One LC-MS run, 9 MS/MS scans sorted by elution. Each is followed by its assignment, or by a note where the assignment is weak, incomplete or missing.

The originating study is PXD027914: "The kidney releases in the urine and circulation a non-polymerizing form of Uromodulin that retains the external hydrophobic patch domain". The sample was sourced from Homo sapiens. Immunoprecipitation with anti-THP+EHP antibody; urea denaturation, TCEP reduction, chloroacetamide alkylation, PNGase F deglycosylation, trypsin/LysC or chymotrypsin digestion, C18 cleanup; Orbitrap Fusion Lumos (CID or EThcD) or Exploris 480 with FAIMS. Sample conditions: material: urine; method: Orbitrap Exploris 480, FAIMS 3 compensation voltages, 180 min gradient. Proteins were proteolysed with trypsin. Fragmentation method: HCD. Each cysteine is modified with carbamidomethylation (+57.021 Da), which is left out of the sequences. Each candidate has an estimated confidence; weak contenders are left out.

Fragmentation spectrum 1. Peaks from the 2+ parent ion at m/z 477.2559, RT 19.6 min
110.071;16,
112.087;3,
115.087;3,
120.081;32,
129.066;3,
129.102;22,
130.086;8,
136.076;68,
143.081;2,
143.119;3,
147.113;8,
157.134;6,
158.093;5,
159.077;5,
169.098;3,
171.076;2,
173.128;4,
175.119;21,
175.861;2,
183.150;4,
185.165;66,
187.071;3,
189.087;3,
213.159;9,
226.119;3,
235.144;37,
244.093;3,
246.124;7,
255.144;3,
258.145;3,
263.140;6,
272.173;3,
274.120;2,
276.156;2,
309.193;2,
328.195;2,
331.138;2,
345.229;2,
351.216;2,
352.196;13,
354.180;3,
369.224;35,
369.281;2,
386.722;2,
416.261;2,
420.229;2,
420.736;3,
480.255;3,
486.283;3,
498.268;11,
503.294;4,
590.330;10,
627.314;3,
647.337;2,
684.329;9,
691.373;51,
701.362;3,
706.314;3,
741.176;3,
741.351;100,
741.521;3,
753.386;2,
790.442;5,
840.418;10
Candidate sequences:
1) LVGGEEPPR [99%]
Error: -0.6 ppm
Cleavage: one end was not made by the enzyme
Explained peaks: {"imm. R-17": 112.087, "y1-17": 158.093, "GE-28 internal": 159.077, "y1": 175.119, "a2": 185.165, "GE internal": 187.071, "b2": 213.159, "GGE internal": 244.093, "y2-17": 255.144, "y2": 272.173, "b4-18": 309.193, "y3-18": 351.216, "y3-17": 352.196, "y3": 369.224, "y4-18": 480.255, "y4": 498.268, "y5": 627.314, "y6": 684.329, "y7": 741.351, "y8": 840.418}

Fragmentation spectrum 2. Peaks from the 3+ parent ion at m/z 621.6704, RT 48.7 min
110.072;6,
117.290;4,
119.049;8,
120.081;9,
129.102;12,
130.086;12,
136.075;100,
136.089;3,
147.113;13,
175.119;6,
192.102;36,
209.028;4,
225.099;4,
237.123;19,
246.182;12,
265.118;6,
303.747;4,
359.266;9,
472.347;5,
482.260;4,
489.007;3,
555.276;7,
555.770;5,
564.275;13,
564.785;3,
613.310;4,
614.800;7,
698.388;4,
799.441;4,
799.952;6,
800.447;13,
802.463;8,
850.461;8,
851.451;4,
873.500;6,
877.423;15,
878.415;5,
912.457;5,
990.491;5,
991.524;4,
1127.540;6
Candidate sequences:
1) YTGTRPSNLANN(+0.98)TILVK [50%]
2) YTGTRPSNLAN(+0.98)NTILVK [45%]
Explained peaks for the first candidate: {"y1-18": 129.102, "y1-17": 130.086, "imm. Y": 136.075, "y1": 147.113, "a2": 237.123, "y2": 246.182, "b2": 265.118, "y3": 359.266, "y4": 472.347, "y15^2": 799.952, "y7": 802.463, "y16^2": 850.461, "y8": 873.500, "b8": 877.423, "b9": 990.491}

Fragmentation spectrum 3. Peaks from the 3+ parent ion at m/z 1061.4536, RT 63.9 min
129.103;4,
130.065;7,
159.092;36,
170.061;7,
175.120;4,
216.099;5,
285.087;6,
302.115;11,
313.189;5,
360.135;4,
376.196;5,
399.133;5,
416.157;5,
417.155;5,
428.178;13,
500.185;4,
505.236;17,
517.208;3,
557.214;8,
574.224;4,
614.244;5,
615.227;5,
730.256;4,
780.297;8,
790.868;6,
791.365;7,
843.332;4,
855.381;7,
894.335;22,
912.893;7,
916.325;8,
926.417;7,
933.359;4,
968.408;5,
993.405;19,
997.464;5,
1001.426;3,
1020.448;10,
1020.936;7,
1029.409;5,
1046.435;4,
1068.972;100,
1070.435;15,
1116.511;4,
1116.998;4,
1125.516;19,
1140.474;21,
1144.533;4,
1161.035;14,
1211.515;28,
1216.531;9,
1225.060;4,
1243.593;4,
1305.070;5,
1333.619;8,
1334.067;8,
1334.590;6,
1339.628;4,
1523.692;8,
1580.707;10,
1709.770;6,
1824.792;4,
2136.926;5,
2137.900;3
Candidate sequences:
1) WN(+0.98)NTGCQALPSQDEGPSKAFVNCDENSR [98%]
Error: -2.4 ppm
Explained peaks: {"imm. W": 159.092, "y1": 175.120, "NT internal": 216.099, "b2-17": 285.087, "b2": 302.115, "QAL internal": 313.189, "CQA internal": 360.135, "y3": 376.196, "b3-17": 399.133, "b3": 416.157, "GCQA internal": 417.155, "PSQD internal": 428.178, "b4-17": 500.185, "y4": 505.236, "b4": 517.208, "b5": 574.224, "PSQDEG internal": 614.244, "y6": 780.297, "y14^2": 790.868, "y14^2 M+1": 791.365, "y15^2": 855.381, "y7": 894.335, "y16^2": 912.893, "b8-17": 916.325, "b8": 933.359, "y17-17^2": 968.408, "y8": 993.405, "y18^2": 1020.448, "b9-17": 1029.409, "b9": 1046.435, "y19^2": 1068.972, "y20-18^2": 1116.511, "y20-17^2": 1116.998, "y20^2": 1125.516, "y9": 1140.474, "y21^2": 1161.035, "y10": 1211.515, "y22-17^2": 1216.531, "y22^2": 1225.060, "y23^2": 1305.070, "y11": 1339.628, "y13": 1523.692, "y14": 1580.707, "y15": 1709.770, "y16": 1824.792, "y19": 2136.926}

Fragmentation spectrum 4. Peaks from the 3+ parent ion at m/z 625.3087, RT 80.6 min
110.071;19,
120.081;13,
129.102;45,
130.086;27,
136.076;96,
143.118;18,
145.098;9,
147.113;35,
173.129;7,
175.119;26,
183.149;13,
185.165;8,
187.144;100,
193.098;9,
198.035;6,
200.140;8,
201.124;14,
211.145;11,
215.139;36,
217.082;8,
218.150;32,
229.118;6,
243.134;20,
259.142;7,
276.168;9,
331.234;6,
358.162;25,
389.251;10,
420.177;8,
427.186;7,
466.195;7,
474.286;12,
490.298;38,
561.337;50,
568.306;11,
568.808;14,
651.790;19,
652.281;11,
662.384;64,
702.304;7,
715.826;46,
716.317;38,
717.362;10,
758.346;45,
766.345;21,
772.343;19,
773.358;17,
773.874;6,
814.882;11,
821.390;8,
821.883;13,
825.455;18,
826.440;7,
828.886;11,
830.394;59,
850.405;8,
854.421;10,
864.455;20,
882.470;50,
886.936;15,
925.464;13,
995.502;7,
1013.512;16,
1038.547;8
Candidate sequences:
1) LENLSSSEMGYTATLTR isolated at M+1 [90%]
Explained peaks: {"imm. Y": 136.076, "y1": 175.119, "a2": 215.139, "b2": 243.134, "y2-17": 259.142, "y2": 276.168, "y3": 389.251, "y4": 490.298, "y5": 561.337, "y6": 662.384, "y7": 825.455, "y8-18": 864.455, "y8": 882.470, "y9-18": 995.502, "y9": 1013.512}

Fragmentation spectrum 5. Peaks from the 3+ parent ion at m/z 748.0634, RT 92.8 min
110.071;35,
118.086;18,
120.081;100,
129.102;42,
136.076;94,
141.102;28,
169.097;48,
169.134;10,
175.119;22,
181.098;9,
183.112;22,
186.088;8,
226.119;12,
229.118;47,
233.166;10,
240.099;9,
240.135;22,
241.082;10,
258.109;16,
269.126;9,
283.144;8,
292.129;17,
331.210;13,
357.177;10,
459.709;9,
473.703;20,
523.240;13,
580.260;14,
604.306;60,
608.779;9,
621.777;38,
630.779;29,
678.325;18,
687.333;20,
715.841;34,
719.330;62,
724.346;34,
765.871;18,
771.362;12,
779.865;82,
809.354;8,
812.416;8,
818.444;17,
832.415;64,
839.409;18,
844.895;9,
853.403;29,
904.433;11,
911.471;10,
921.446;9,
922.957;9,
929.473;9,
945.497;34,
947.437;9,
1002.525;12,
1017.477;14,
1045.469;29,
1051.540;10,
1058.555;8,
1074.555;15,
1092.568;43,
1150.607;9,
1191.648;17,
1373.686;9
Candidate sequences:
1) APAPVSGEKDVVFLLDGSEGVR [90%]
Error: +1.9 ppm
Cleavage: one end was not made by the enzyme
Explained peaks: {"imm. F": 120.081, "a2": 141.102, "b2": 169.097, "y1": 175.119, "b3": 240.135, "y3": 331.210, "y6": 604.306, "y7": 719.330, "y8": 832.415, "y9": 945.497, "b11": 1051.540, "y10-18": 1074.555, "y10": 1092.568, "b12": 1150.607, "y11": 1191.648}

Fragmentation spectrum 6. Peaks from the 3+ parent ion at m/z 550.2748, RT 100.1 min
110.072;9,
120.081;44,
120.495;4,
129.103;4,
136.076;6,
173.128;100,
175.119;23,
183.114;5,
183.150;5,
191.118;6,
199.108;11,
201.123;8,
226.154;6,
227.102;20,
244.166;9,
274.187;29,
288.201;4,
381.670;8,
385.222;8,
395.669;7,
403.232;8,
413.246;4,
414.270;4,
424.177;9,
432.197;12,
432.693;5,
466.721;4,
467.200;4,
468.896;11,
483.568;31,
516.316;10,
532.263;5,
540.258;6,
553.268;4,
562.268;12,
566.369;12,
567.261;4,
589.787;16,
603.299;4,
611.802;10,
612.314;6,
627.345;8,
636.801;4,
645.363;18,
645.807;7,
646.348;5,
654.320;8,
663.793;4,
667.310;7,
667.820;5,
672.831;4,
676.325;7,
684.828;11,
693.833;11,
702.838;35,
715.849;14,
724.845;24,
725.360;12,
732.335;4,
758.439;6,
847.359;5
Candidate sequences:
1) SLPEVPETIELEVR + a calcium ion in place of two protons (+37.947 Da) (site open) [90%]
Explained peaks: {"a2": 173.128, "y1": 175.119, "b2-18": 183.114, "PE-28 internal": 199.108, "b2": 201.123, "PE internal": 227.102, "y2": 274.187, "y3-18": 385.222, "y3": 403.232, "y12^3": 483.568, "y4": 516.316, "y9-18^2": 553.268, "y9^2": 562.268, "y10-17^2": 603.299, "y10^2": 611.802, "y5-18": 627.345, "y5": 645.363, "y11-18^2": 667.310, "y11-17^2": 667.820, "y11^2": 676.325, "y12-18^2": 715.849, "y12^2": 724.845, "y6": 758.439}

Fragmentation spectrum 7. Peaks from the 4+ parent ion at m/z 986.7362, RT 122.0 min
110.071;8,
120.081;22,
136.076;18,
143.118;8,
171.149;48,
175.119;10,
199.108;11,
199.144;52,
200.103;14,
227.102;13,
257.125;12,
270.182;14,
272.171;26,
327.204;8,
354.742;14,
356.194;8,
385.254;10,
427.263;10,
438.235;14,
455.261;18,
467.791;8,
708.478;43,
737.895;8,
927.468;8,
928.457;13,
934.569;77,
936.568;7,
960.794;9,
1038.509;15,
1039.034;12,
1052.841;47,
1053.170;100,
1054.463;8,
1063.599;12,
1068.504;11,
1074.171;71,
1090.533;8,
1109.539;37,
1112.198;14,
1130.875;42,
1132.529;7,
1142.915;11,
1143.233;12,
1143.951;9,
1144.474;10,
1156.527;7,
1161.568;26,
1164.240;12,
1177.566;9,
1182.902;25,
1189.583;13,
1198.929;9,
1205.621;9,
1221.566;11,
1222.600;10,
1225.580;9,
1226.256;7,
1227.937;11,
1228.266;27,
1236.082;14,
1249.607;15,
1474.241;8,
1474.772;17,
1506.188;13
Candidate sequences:
1) VVAQGVGIPEDSIFTM(+15.99)ADRGECVPGEQEPEPILIPR with a sodium ion in place of a proton (+21.982 Da); the site is not settled [35%]
Explained peaks: {"imm. F": 120.081, "a2": 171.149, "y1": 175.119, "EP-28 internal": 199.108, "b2": 199.144, "AQ internal": 200.103, "EP internal": 227.102, "AQG internal": 257.125, "b3": 270.182, "y2": 272.171, "GVGI internal": 327.204, "y6^2": 354.742, "VAQG internal": 356.194, "y3": 385.254, "a5": 427.263, "b5-17": 438.235, "b5": 455.261, "y8^2": 467.791, "y6": 708.478, "y13^2": 737.895, "y8": 934.569, "y9": 1063.599, "y28^3": 1074.171, "y30^3": 1130.875, "y32^3": 1182.902, "y33^3": 1225.580, "y13": 1474.772}

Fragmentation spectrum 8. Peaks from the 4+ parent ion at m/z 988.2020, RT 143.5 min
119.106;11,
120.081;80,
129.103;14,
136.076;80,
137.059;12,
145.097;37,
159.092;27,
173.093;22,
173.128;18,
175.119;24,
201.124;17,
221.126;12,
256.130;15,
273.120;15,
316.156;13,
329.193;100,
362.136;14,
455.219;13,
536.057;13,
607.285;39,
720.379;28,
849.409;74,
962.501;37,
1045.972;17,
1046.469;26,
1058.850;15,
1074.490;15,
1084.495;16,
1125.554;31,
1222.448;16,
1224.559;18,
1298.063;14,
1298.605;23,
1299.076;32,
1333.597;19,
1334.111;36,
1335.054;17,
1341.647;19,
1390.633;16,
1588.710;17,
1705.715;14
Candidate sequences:
1) ATTGN(+0.98)TVNYTFLAFDLEHHIN(+0.98)CSTDYLELYDGPR [40%]
2) ATTGNTVN(+0.98)YTFLAFDLEHHIN(+0.98)CSTDYLELYDGPR [35%]
Explained peaks for the first candidate: {"imm. F": 120.081, "imm. Y": 136.076, "a2": 145.097, "b2": 173.093, "TV-28 internal": 173.128, "y1": 175.119, "TV internal": 201.124, "b3-18": 256.130, "y3": 329.193, "y5": 607.285, "y6": 720.379, "y7": 849.409, "y8": 962.501, "y17^2": 1045.972, "y17^2 M+1": 1046.469, "y9": 1125.554, "y20^2": 1224.559, "y21^2": 1298.063, "y22^2": 1333.597, "y11": 1341.647, "y13": 1588.710}

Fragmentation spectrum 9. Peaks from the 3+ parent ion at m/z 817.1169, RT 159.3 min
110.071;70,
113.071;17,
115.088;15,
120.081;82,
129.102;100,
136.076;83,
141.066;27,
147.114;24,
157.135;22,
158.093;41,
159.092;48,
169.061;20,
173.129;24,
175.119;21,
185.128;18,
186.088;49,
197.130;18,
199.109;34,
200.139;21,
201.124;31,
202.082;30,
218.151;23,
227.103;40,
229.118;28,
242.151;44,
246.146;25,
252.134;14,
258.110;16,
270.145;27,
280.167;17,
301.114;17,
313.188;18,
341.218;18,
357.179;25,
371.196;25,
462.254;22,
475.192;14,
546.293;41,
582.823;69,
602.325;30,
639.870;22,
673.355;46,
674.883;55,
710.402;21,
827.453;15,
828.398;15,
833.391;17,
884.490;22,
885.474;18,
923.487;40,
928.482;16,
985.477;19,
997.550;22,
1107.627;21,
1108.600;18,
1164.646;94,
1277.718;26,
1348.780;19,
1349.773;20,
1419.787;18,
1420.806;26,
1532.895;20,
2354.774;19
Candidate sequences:
1) IAQLRPEDLAGLAALQELDVSNL [90%]
Error: +2.6 ppm
Cleavage: one end was not made by the enzyme
Explained peaks: {"a2": 157.135, "b2": 185.128, "y2-17": 229.118, "LAG internal": 242.151, "y2": 246.146, "b3": 313.188, "DLAG internal": 357.179, "b8^2": 462.254, "b11^2": 582.823, "b13^2": 674.883, "b14^2": 710.402, "b8": 923.487, "b10": 1107.627, "b11": 1164.646, "b12": 1277.718, "b13": 1348.780, "b13 M+1": 1349.773, "b14": 1419.787, "b15": 1532.895}